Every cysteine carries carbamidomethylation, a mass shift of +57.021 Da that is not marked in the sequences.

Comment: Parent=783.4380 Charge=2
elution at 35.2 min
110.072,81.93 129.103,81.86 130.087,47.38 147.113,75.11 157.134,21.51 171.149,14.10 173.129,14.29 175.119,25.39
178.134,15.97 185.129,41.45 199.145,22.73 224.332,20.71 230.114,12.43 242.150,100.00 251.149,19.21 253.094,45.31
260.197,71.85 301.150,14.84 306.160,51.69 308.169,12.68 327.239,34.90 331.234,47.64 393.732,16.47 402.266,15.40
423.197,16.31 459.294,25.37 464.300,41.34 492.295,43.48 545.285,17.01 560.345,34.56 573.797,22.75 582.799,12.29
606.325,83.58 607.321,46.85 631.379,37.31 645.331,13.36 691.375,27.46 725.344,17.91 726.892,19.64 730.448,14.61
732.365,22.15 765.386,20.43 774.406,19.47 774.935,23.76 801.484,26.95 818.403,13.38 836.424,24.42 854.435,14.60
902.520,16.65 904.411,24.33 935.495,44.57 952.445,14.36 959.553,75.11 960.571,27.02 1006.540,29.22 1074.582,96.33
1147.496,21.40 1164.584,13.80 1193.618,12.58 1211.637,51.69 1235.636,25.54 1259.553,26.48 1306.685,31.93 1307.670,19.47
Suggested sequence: LAGLHDGTAVATGAALK (prob. 0.99)
Molecular formula: C68H116N20O22
Calculated monoisotopic mass: 1564.8573 Da
Precursor error: +2.6 ppm
Share of listed intensity explained: 78%
Neutral mass: 1564.861 Da
Order taken from the database: none
Ions assigned:
110.072 → immonium H
129.103 → y1-H2O
130.087 → y1-NH3
147.113 → y1
157.134 → a2
185.129 → b2
230.114 → int(GTA)
242.150 → b3
251.149 → int(LH)
253.094 → int(HD)
260.197 → y2
301.150 → int(ATGA)
308.169 → int(GLH)
331.234 → y3
402.266 → y4
423.197 → int(GLHD)
459.294 → y5
464.300 → a5
492.295 → b5
545.285 → b12-H2O 2+
560.345 → y6
573.797 → b13-H2O 2+
582.799 → b13 2+
606.325 → y13 2+
607.321 → b6
631.379 → y7
691.375 → y15 2+
726.892 → y16 2+
730.448 → y8
765.386 → b8
774.935 → prec-NH3 2+
801.484 → y9
836.424 → b9
902.520 → y10
935.495 → b10
959.553 → y11
1006.540 → b11
1074.582 → y12
1193.618 → y13-H2O
1211.637 → y13
1235.636 → b14
1306.685 → b15
Probably co-isolated: VVITKDETTIVDGAGDSDQVAGR (3+), giving y1 175.119, b2 199.145, y6 645.331, y7 732.365, y9 904.411, y12 1147.496

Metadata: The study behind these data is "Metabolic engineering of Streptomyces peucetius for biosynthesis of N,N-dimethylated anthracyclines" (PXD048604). Sample origin: Streptomyces peucetius subsp. caesius. Protease for the digest: trypsin. Instrument: Q Exactive HF (fragmentation by HCD).